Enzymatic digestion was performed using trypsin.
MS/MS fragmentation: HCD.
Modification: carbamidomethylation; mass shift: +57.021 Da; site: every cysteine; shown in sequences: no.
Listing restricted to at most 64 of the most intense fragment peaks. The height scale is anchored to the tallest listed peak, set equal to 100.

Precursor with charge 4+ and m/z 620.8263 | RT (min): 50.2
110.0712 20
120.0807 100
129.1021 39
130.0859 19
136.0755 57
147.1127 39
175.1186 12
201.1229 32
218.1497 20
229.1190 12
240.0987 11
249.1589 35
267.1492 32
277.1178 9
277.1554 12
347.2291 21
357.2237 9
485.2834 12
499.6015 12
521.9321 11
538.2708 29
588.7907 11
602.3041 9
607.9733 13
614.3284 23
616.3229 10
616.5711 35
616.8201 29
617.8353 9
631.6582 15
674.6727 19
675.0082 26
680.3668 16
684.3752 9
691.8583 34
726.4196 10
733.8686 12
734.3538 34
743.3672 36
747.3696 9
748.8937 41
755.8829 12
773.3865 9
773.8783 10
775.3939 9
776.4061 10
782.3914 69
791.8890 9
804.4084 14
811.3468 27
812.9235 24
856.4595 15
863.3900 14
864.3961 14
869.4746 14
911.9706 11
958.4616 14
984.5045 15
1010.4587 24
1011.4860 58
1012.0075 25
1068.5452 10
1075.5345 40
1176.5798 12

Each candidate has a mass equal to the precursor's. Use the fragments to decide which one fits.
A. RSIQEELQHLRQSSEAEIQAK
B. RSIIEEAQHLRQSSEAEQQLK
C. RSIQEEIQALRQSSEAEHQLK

Best fit: A
How many b and y ions does each candidate match? 19 for A, 3 for B and 12 for C.

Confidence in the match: 0.99
Ions assigned: H immonium 110.0712, y1-H2O 129.1021, y1-NH3 130.0859, y1 147.1127, y2-NH3 201.1229, y2 218.1497, b3 357.2237, b4 485.2834, y13^3+ 499.6015, b15^3+ 607.9733, b5 614.3284, precursor-H2O^4+ 616.3229, precursor-NH3^4+ 616.5711, precursor-NH3^4+ M+1 616.8201, b10^2+ 617.8353, b16^3+ 631.6582, b17^3+ 674.6727, b17^3+ M+1 675.0082, y12^2+ 680.3668, b6 743.3672, y13^2+ 748.8937, y20^3+ 775.3939, y14-NH3^2+ 804.4084, y14^2+ 812.9235, b7 856.4595, y15^2+ 869.4746, b8 984.5045, b17^2+ 1011.4860